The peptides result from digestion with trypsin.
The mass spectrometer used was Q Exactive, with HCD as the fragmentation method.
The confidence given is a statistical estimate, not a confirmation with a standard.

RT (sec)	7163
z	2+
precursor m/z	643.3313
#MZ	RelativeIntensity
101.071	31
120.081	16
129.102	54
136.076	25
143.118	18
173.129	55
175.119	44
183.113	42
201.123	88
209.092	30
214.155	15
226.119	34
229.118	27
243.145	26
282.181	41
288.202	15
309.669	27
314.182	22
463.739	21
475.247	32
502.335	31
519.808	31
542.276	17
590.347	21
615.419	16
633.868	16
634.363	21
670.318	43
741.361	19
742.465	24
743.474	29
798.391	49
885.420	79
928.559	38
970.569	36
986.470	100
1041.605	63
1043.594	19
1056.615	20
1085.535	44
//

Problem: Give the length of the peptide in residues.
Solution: It has 12 residues.

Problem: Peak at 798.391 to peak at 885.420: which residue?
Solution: The match is serine (S): gap 87.029, residue mass 87.032.

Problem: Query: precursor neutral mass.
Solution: In daltons, 1284.648, from (m/z − 1.00728) × 2.

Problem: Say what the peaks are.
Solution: 175.119 [y1 +R]; 542.276 [y4 +YFG]; 741.361 [y6 +AQ]; 798.391 [y7 +G]; 885.420 [y8 +S]; 986.470 [y9 +T]; 1085.535 [y10 +V]; 201.123 [b2 +VT]; 183.113 [b2-H2O]; 282.181 [b3-H2O]; 173.129 [a2]; 101.071 [immonium Q]; 120.081 [immonium F]; 136.076 [immonium Y]

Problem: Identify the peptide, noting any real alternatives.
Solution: VTVTSGAQYFGR
Confidence: very high
Lower-ranked matches: none found

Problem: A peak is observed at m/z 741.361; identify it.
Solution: m/z 741.361 represents y6, namely the last 6 residues (AQYFGR), charge 1+.